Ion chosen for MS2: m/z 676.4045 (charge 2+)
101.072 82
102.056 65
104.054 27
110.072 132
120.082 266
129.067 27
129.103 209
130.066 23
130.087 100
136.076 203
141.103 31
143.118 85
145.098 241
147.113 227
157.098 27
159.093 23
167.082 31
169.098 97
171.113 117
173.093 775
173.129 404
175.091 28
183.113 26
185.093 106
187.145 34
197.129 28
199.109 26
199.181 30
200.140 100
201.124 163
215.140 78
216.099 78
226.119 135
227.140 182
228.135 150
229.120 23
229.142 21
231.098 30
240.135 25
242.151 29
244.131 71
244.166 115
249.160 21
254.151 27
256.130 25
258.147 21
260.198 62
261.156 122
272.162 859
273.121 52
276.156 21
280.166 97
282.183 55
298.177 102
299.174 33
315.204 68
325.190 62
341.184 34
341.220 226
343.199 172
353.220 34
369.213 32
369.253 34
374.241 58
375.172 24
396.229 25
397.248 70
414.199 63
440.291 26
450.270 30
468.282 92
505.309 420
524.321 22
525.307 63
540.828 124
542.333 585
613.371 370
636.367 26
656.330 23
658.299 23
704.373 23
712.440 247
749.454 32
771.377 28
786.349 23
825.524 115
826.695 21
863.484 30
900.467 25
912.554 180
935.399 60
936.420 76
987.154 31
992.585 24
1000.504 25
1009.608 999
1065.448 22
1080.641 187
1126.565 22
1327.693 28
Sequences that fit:
- TAVAPSLVAPALNK (secure, 99%)
Modified residues: none; Formula: C61H106N16O18; Error: +5.4 ppm; Intensity explained: 76%; Bonds covered: 11 of 13; Taxon: Homo sapiens; Measured neutral mass: 1350.794 Da
Peak identities: y1-H2O at 129.10, y1-NH3 at 130.09, int(AP-CO) at 141.10, int(AV-CO) at 143.12, a2 at 145.10, y1 at 147.11, int(PS-CO) at 157.10, int(PS-H2O) at 167.08, int(AP) at 169.10, int(AV) at 171.11, b2 at 173.09, int(SL-CO) at 173.13, int(SL-H2O) at 183.11, int(PS) at 185.09, int(LN-CO) at 200.14, int(SL) at 201.12, int(LN) at 228.14, int(APA) at 240.14, int(AVA) at 242.15, y2-NH3 at 244.13, a3 at 244.17, b3-H2O at 254.15, int(APS) at 256.13, y2 at 261.16, b3 at 272.16, int(PSL-H2O) at 280.17, int(PAL) at 282.18, int(PSL) at 298.18, int(ALN) at 299.17, a4 at 315.20, b4-H2O at 325.19, b4 at 343.20, int(APAL) at 353.22, int(APSL) at 369.21, y3 at 374.24, int(PALN) at 396.23, int(PSLV) at 397.25, int(PSLVA) at 468.28, y10++ at 505.31, y5-NH3 at 525.31, y11++ at 540.83, y5 at 542.33, y6 at 613.37, y7 at 712.44, y8 at 825.52, y9 at 912.55, y10-NH3 at 992.59, y10 at 1009.61, y11 at 1080.64

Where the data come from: Biological source: Homo sapiens. Sample conditions: method: Q Exactive, LC-MS/MS. The data were collected using HCD fragmentation.